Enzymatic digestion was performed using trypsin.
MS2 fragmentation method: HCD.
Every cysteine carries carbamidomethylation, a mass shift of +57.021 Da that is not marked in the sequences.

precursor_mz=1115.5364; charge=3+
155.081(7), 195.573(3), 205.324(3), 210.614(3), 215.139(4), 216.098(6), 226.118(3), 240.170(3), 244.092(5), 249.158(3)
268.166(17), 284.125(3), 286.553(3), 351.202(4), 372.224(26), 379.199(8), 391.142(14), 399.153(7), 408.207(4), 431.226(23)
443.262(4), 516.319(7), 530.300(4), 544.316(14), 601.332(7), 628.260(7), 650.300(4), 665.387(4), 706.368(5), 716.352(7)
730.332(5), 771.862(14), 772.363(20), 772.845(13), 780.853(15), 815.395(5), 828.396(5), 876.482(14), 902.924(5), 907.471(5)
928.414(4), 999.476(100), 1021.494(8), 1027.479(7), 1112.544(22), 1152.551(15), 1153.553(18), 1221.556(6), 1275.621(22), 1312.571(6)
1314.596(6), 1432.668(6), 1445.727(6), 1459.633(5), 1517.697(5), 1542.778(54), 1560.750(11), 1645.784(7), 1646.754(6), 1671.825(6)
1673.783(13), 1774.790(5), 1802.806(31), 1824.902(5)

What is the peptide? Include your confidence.
NEPRPIEANMCFTIEPGLYIPADDASAPQK, 0.99

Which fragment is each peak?
155.08 = int PG | 215.14 = int TI | 216.10 = a2 | 226.12 = int PQ | 244.09 = b2 | 268.17 = int PGL | 284.13 = int EPG | 372.22 = y3 | 399.15 = int PADD | 431.23 = int PGLY | 443.26 = y4 | 530.30 = y5 | 544.32 = int PGLYI | 601.33 = y6 | 716.35 = y7 | 730.33 = b12^2 | 780.85 = b13^2 | 828.40 = b14-H2O^2 | 907.47 = b8 | 999.48 = y10 | 1021.49 = b9 | 1112.54 = y11 | 1152.55 = b10 | 1153.55 = y21-H2O^2 | 1275.62 = y12 | 1312.57 = b11 | 1445.73 = y14 | 1459.63 = b12 | 1542.78 = y15 | 1645.78 = a14 | 1671.83 = y16 | 1673.78 = b14 | 1802.81 = b15

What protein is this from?
Xaa-Pro aminopeptidase (B9G79_17310, A0A1Z3NCK7, Bdellovibrio bacteriovorus), residues 371 to 400.

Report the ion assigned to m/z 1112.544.
The peak at m/z 1112.544 is assigned to y11, which represents the last 11 residues (IPADDASAPQK), charge 1+.

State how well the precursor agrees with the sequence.
m/z (calc) = 1115.5357; error = +0.6 ppm.